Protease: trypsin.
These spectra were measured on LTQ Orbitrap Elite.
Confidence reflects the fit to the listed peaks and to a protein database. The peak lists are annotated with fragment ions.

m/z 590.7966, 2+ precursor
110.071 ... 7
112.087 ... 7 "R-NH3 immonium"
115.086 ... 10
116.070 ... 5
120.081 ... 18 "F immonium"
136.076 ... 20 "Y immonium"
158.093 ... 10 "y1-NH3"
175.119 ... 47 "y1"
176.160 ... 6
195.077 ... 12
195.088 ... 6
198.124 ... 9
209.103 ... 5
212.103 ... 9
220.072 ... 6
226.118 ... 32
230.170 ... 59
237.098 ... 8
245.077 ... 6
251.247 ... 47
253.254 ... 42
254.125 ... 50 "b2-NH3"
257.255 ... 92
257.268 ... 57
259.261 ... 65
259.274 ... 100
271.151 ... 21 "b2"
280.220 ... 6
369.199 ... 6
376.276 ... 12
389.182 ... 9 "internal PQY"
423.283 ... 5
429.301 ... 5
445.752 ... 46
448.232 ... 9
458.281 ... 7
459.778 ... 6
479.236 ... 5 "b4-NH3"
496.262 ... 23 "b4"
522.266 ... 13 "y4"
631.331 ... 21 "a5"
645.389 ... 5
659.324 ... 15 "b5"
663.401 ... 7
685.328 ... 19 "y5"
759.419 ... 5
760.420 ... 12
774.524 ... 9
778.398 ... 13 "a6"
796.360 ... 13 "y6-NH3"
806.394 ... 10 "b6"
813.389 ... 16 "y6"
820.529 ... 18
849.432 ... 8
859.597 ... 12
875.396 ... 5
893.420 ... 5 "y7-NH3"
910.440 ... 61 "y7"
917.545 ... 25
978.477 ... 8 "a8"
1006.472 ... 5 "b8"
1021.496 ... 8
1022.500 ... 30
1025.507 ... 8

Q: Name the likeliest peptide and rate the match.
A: NRPQYFAER
Estimated confidence: 0.99